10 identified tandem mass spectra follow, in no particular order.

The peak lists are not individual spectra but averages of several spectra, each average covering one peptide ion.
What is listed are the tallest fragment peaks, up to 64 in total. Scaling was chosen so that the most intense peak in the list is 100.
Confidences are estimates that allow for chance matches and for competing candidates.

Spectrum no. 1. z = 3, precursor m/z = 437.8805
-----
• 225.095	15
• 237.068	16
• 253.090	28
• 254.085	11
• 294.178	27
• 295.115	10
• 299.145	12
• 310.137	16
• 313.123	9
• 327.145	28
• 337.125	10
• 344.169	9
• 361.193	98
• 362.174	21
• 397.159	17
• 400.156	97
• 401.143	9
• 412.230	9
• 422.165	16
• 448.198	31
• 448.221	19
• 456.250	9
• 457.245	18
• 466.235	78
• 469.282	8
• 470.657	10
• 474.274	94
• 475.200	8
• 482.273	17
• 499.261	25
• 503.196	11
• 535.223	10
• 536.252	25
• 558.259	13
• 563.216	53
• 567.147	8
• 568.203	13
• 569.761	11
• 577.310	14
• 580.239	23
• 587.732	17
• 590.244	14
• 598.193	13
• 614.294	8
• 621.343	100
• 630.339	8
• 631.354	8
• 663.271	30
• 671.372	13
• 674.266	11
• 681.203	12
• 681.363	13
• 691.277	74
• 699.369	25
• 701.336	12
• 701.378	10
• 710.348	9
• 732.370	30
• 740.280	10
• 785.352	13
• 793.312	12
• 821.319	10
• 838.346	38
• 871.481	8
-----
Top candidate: DHFYQFIWR (high)
Peak annotations: a2 at 225.095; b2 at 253.090; y2-NH3 at 344.169; y2 at 361.193; b3 at 400.156; internal-HFY at 448.198; y6-NH3++ at 448.221; y3-NH3 at 457.245; y3 at 474.274; a4 at 535.223; b4 at 563.216; y4 at 621.343; a5 at 663.271; b5 at 691.277; y5-NH3 at 732.370; b6-NH3 at 821.319; b6 at 838.346

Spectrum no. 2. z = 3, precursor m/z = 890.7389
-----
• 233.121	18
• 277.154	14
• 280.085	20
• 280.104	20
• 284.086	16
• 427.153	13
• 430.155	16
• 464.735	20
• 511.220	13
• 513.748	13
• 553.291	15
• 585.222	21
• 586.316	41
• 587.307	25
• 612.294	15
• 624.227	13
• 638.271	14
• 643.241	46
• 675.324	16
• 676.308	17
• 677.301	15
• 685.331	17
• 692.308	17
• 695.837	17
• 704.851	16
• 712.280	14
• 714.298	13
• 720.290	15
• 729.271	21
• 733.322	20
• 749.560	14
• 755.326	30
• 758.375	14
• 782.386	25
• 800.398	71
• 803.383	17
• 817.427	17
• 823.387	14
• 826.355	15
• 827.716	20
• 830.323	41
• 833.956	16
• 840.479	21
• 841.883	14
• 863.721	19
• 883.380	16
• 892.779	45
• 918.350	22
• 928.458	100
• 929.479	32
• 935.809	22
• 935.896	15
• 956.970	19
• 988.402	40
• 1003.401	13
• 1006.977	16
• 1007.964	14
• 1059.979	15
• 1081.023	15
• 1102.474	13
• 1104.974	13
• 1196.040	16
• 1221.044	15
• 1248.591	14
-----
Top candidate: AVSGSALDVQPSPC(cam)AELASTSGTGFC(cam)T (fairly high)
Peak annotations: y2 at 280.085; y3 at 427.153; y5 at 585.222; b7 at 586.316; y6-H2O at 624.227; y7 at 729.271; b9-H2O at 782.386; b9 at 800.398; y8 at 830.323; b10 at 928.458; y10 at 988.402

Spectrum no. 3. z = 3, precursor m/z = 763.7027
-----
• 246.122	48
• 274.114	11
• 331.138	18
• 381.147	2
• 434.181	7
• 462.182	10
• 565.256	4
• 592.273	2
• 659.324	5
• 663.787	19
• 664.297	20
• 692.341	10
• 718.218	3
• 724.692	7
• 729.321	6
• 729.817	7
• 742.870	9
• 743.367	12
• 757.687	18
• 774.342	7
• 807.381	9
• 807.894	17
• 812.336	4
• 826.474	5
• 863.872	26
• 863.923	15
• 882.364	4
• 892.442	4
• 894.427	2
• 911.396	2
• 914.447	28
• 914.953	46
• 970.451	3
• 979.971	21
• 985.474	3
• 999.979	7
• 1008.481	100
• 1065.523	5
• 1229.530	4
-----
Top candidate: C(cam)IGMTIETRPDYC(cam)LGPHLR (fairly high)
Peak annotations: a2 at 246.122; b2 at 274.114; b3 at 331.138; a4 at 434.181; b4 at 462.182; y11++ at 692.341; y12++ at 742.870; y12++ iso1 at 743.367; prec-H2O+++ at 757.687; y13++ at 807.381; y13++ iso1 at 807.894; y14++ at 863.923; y15++ at 914.447; y15++ iso1 at 914.953; y16++ at 979.971; y17-NH3++ at 999.979; y17++ at 1008.481

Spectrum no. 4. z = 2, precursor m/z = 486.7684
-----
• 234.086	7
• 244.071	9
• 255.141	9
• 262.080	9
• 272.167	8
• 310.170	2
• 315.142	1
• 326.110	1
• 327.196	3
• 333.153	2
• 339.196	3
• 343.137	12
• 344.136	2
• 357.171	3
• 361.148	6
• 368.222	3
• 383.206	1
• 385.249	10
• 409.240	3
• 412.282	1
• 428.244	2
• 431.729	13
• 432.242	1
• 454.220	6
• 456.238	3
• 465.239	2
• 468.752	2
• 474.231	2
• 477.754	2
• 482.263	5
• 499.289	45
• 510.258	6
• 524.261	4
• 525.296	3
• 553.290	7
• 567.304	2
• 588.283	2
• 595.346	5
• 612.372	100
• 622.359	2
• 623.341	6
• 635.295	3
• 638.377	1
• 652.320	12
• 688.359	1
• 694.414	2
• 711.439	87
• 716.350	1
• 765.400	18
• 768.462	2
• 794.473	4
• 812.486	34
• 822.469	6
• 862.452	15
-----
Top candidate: C(cam)TVLNLPR (high)
Peak annotations: a2 at 234.086; b2-H2O at 244.071; y2-NH3 at 255.141; b2 at 262.080; y2 at 272.167; internal-VLN at 327.196; a3 at 333.153; b3-H2O at 343.137; b3-H2O iso1 at 344.136; b3 at 361.148; y3-NH3 at 368.222; y3 at 385.249; internal-TVLN at 428.244; b4 at 474.231; prec-H2O++ at 477.754; y4-NH3 at 482.263; y4 at 499.289; y5-NH3 at 595.346; y5 at 612.372; y6-NH3 at 694.414; y6 at 711.439; y7-H2O at 794.473; y7 at 812.486

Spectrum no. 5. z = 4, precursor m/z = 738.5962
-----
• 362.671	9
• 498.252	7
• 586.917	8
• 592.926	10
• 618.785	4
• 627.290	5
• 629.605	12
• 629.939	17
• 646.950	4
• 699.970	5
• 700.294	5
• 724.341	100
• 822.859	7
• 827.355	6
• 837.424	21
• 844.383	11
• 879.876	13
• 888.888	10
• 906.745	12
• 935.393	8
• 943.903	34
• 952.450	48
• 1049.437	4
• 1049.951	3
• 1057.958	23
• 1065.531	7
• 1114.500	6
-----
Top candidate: AYGSTNHLPSAHTC(cam)FNQLDLPEYTSK (fairly high)
Peak annotations: y6++ at 362.671; y4 at 498.252; b16+++ at 586.917; b12++ at 618.785; y5 at 627.290; b17+++ at 629.605; b17+++ iso1 at 629.939; y6 at 724.341; b15++ at 822.859; b8-NH3 at 827.355; y7 at 837.424; b8 at 844.383; b16++ at 879.876; b17-NH3++ at 935.393; b17++ at 943.903; y8 at 952.450; b19-NH3++ at 1049.437; b19-NH3++ iso1 at 1049.951; b19++ at 1057.958; y9 at 1065.531; b20++ at 1114.500

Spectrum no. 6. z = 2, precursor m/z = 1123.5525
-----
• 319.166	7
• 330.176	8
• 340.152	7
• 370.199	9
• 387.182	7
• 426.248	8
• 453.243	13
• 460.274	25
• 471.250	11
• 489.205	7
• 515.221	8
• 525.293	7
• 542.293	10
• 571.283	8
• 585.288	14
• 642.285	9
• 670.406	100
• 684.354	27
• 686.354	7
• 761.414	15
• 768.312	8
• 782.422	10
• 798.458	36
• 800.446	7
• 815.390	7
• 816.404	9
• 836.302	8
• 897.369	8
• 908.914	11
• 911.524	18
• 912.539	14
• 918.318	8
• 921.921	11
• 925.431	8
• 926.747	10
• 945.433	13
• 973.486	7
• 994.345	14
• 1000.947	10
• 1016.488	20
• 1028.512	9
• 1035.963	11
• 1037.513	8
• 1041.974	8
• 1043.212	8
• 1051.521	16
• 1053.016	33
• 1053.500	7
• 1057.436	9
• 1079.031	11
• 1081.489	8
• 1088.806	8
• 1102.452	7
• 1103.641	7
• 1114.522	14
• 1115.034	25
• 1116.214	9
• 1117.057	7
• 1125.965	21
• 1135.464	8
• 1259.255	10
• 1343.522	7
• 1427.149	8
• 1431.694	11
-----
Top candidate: AAAGSLGGVMEAC(cam)C(cam)LQPIDVVK (fairly high)
Peak annotations: b5-H2O at 340.152; b6-H2O at 453.243; y4 at 460.274; b6 at 471.250; b8 at 585.288; y6 at 670.406; b9 at 684.354; y7 at 798.458; b10 at 815.390; y8 at 911.524; y8 iso1 at 912.539; y21-H2O++ at 1079.031; prec-H2O++ at 1114.522; prec-NH3++ at 1115.034; y12 at 1431.694

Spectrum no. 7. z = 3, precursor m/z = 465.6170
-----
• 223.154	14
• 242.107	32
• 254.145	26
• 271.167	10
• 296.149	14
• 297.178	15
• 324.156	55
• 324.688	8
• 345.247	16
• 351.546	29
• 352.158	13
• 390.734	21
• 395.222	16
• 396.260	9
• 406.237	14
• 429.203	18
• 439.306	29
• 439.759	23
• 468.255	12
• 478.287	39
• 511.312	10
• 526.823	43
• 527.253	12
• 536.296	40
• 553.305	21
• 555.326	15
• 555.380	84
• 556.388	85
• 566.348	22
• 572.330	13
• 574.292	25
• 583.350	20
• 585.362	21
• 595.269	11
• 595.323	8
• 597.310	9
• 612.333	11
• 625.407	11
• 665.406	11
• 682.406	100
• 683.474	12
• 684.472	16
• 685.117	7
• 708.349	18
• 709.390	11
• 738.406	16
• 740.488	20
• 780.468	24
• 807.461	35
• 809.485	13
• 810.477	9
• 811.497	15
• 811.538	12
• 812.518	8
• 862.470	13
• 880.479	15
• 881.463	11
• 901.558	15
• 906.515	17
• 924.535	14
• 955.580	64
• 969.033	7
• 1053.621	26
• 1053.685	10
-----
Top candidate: AVTAPGSAGKPLVVK (high)
Peak annotations: internal-PGS at 242.107; b3-H2O at 254.145; y3 at 345.247; internal-GKPL at 396.260; y10++ at 478.287; y11++ at 526.823; y5 at 555.380; y6 at 683.474; y7 at 740.488; y8 at 811.538; y10 at 955.580

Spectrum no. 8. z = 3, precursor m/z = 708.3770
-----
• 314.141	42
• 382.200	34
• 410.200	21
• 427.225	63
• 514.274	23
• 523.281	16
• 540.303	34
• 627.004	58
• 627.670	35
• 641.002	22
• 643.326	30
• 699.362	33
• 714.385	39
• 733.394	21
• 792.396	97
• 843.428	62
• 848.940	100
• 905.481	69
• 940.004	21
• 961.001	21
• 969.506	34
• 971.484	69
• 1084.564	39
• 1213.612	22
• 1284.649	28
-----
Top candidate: ANQLLGEIAEIQESLMHVK (high)
Peak annotations: b3 at 314.141; b4-NH3 at 410.200; b4 at 427.225; y4 at 514.274; b5-NH3 at 523.281; b5 at 540.303; y12++ at 699.362; y6 at 714.385; y14++ at 792.396; y7 at 843.428; y15++ at 848.940; y16++ at 905.481; y17-NH3++ at 961.001; y17++ at 969.506; y8 at 971.484; y9 at 1084.564; y10 at 1213.612; y11 at 1284.649

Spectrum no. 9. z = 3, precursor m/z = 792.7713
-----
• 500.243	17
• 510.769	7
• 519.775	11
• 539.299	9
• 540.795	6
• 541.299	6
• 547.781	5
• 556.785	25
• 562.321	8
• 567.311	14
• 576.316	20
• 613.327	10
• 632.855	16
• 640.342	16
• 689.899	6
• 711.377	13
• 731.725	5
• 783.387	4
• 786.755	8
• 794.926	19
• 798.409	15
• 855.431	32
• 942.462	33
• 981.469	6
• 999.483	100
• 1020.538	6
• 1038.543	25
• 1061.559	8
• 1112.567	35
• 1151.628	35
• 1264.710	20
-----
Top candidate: ALAPLREEGTLIIGSGSATHNLR (fairly high)
Peak annotations: y10++ at 500.243; b10-H2O++ at 510.769; b10++ at 519.775; y4 at 539.299; y11-H2O++ at 547.781; y11++ at 556.785; b11-H2O++ at 567.311; b11++ at 576.316; y12++ at 613.327; b12++ at 632.855; y5 at 640.342; y6 at 711.377; prec-H2O+++ at 786.755; y7 at 798.409; y8 at 855.431; y9 at 942.462; y10-H2O at 981.469; y10 at 999.483; b10-H2O at 1020.538; b10 at 1038.543; y11 at 1112.567; b11 at 1151.628; b12 at 1264.710

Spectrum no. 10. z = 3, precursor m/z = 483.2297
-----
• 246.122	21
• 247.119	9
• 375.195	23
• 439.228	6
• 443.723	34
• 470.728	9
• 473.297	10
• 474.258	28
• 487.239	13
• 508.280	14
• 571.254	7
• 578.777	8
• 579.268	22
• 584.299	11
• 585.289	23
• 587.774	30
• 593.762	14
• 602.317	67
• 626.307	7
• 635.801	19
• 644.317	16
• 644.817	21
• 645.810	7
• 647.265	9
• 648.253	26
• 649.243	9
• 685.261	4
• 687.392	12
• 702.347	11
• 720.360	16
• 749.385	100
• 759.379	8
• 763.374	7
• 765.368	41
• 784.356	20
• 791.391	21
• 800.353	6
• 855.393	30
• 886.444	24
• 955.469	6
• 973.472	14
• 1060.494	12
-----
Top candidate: C(cam)LNSSHFQVAER (high)
Peak annotations: a2 at 246.122; y3 at 375.195; y7++ at 443.723; y4 at 474.258; y8++ at 487.239; y10-H2O++ at 578.777; y10-NH3++ at 579.268; y5-H2O at 584.299; y5-NH3 at 585.289; y10++ at 587.774; y5 at 602.317; y11-NH3++ at 635.801; y11++ at 644.317; y11++ iso1 at 644.817; y6 at 749.385; y7 at 886.444; y8-H2O at 955.469; y8 at 973.472; y9 at 1060.494

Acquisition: The sample analysed here came from Zea mays. Method used for fragmentation: CID.